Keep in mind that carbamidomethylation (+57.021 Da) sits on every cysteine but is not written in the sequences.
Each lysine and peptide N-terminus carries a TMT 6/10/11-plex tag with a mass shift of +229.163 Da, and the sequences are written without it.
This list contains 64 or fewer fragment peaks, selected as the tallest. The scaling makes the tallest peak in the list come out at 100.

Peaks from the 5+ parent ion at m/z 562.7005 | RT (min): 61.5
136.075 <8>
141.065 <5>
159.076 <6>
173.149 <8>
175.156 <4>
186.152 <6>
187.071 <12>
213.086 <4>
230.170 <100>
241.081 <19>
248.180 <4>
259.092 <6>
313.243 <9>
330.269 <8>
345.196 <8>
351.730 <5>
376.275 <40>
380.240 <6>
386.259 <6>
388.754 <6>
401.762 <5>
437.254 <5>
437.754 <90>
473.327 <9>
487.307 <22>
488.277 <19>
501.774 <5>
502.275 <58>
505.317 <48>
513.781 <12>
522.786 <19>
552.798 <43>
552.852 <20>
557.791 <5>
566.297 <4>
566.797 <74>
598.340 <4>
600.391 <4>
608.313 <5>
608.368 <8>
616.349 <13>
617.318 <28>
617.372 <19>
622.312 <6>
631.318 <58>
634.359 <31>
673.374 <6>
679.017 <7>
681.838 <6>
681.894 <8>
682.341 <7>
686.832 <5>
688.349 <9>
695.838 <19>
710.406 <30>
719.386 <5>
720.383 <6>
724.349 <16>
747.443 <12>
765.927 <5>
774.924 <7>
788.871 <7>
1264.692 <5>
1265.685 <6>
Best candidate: DKGDEEEEGEEKLEEK (0.99)
Precursor mass error: -1.0 ppm; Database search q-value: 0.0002; Taxon: Homo sapiens
Identified fragments: y1 = 376.275, y2 = 505.317, y3 = 634.359, y4 = 747.443, y5^2 = 552.852, y6^2 = 617.372, y7^2 = 681.894, y8^2 = 710.406, y9^2 = 774.924, b1 = 345.196, b2^2 = 351.730, b3^2 = 380.240, b4^2 = 437.754, b5^2 = 502.275, b6^2 = 566.797, b7^2 = 631.318, b8^2 = 695.838, b9^2 = 724.349, b10^2 = 788.871, b12^3 = 688.349, y2-H2O = 487.307, y3-H2O = 616.349, y6-H2O^2 = 608.368, y9-H2O^2 = 765.927, b6-H2O^2 = 557.791, b7-H2O^2 = 622.312, b8-H2O^2 = 686.832, EG-CO internal = 159.076, EG internal = 187.071, EE-H2O internal = 241.081, EE internal = 259.092, EKL internal = 600.391, GEEK internal = 673.374, tag ion = 230.170

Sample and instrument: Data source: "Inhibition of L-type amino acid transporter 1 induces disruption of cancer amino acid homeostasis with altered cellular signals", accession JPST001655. Material from Homo sapiens was analysed. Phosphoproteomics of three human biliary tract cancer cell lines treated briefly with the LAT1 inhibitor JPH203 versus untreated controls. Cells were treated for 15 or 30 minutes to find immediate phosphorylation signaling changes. Sample conditions: material: biliary tract cancer cells; strain: KKU-100; time: 15 min; extract: Fe(III)-IMAC phosphopeptide enrichment. Digestion protease: trypsin. MS instrument: Q Exactive.